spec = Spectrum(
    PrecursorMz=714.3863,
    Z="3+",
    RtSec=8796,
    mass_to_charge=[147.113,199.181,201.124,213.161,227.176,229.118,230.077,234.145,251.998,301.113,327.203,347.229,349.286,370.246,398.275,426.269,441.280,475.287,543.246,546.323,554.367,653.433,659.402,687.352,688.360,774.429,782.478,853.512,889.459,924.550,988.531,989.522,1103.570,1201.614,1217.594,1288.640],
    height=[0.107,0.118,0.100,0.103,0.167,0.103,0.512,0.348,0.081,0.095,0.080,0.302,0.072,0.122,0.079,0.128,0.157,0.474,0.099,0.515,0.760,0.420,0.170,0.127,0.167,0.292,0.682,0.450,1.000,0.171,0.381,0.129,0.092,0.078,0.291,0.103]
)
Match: KVAAALVEAANN(deam)VDDLAGALSK (confidence 75%) / KVAAALVEAAN(deam)NVDDLAGALSK (confidence 20%)
Too few site-determining ions to place the modification firmly.
Labelled peaks under the best match:
y1	147.113
y2	234.145
y3	347.229
y5	475.287
y6	546.323
y7	659.402
y8	774.429
y9	889.459
y10	988.531
y11	1103.570
y12	1217.594
y13	1288.640
b4	370.246
b5	441.280
b6	554.367
b7	653.433
b8	782.478
b9	853.512
b10	924.550
y4-17^2	201.124
b21-17^2	989.522
internal LV	213.161
internal VE	229.118
internal NN(deam)	230.077
internal ANN(deam)	301.113
internal AAAL	327.203

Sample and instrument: Sampled organism(s): Taeniopygia guttata. The sample: run type: fraction series; extract: RIPA buffer protein extract, SDS-PAGE in-gel tryptic digest. Digest: trypsin. MS2 spectra: HCD, acquired on Q Exactive.